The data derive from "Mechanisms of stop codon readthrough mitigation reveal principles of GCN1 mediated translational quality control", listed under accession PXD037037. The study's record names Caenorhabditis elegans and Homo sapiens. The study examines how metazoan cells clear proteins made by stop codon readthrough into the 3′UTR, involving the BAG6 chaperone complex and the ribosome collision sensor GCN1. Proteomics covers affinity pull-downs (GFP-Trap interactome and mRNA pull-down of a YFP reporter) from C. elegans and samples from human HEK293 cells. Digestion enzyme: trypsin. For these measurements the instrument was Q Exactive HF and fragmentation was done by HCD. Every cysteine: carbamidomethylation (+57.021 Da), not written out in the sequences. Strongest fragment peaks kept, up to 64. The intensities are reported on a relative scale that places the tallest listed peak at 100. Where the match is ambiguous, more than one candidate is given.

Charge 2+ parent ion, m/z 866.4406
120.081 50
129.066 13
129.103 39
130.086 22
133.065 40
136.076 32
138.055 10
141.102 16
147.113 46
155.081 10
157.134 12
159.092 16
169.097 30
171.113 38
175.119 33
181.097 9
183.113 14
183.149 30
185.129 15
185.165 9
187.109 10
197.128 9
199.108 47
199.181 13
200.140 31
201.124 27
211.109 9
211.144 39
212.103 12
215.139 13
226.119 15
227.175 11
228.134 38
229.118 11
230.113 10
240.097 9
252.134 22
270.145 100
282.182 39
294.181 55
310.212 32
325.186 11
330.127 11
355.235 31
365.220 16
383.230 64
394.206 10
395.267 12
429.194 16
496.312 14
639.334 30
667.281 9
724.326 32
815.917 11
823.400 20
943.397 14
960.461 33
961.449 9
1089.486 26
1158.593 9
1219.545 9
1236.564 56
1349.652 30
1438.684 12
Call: TPALIFEHVNNSDFK
Est. probability: 0.99
Modified residues: none | Molecular formula: C79H118N20O24 | Calculated mass: 1730.8628 Da | Precursor error: +2.2 ppm | Intensity explained: 61% | Bond coverage: 11 of 14
Fragment matches:
120.081 50 immonium F
129.066 13 unknown
129.103 39 y1-H2O
130.086 22 y1-NH3
133.065 40 unknown
136.076 32 unknown
138.055 10 unknown
141.102 16 internal PA-CO
147.113 46 y1
155.081 10 unknown
157.134 12 internal AL-CO
159.092 16 unknown
169.097 30 internal PA
171.113 38 a2
175.119 33 unknown
181.097 9 b2-H2O
183.113 14 unknown
183.149 30 unknown
185.129 15 internal AL
185.165 9 unknown
187.109 10 unknown
197.128 9 unknown
199.108 47 b2
199.181 13 internal LI-CO
200.140 31 unknown
201.124 27 unknown
211.109 9 unknown
211.144 39 unknown
212.103 12 unknown
215.139 13 unknown
226.119 15 unknown
227.175 11 internal LI
228.134 38 unknown
229.118 11 unknown
230.113 10 unknown
240.097 9 unknown
252.134 22 b3-H2O
270.145 100 b3
282.182 39 internal PAL
294.181 55 y2
310.212 32 unknown
325.186 11 unknown
330.127 11 unknown
355.235 31 a4
365.220 16 b4-H2O
383.230 64 b4
394.206 10 unknown
395.267 12 internal PALI
429.194 16 unknown
496.312 14 b5
639.334 30 unknown
667.281 9 unknown
724.326 32 y6
815.917 11 y14^2
823.400 20 y7
943.397 14 unknown
960.461 33 y8
961.449 9 unknown
1089.486 26 y9
1158.593 9 unknown
1219.545 9 y10-NH3
1236.564 56 y10
1349.652 30 y11
1438.684 12 b13